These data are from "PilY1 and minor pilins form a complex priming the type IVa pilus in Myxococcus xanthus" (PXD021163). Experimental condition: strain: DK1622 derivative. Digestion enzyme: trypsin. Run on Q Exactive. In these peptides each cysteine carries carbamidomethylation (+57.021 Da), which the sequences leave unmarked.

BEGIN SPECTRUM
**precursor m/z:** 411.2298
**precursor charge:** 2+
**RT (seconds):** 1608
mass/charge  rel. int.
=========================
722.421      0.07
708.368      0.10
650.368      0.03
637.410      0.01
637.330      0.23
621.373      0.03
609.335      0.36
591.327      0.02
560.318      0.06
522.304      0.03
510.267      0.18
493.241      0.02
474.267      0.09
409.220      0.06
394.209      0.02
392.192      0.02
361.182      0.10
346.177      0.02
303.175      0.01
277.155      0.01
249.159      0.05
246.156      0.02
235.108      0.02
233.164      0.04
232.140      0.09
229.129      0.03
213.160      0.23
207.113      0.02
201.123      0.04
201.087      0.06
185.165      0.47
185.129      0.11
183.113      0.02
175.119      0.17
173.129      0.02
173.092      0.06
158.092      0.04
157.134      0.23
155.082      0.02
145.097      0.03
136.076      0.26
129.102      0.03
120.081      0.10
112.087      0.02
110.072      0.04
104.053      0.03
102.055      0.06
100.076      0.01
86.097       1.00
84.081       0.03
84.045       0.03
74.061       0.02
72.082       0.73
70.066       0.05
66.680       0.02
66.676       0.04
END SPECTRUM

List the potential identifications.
{"LAYIEGR": 0.99}

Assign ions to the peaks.
imm. E-18 at 84.045, imm. L/I at 86.097, imm. E at 102.055, imm. R-17 at 112.087, imm. Y at 136.076, a2 at 157.134, y1-17 at 158.092, y1 at 175.119, b2 at 185.129, int(AY-28) at 207.113, y2 at 232.140, int(AY) at 235.108, int(YI-28) at 249.159, int(YI) at 277.155, y6-17^2+ at 346.177, y3 at 361.182, y4 at 474.267, y5 at 637.330, y6 at 708.368
Further peaks fit a co-eluting peptide: VLVTYAR/2 at m/z 411.25, with b2 at 213.160, y2 at 246.156, y3 at 409.220, y4 at 510.267, y5 at 609.335, y6 at 722.421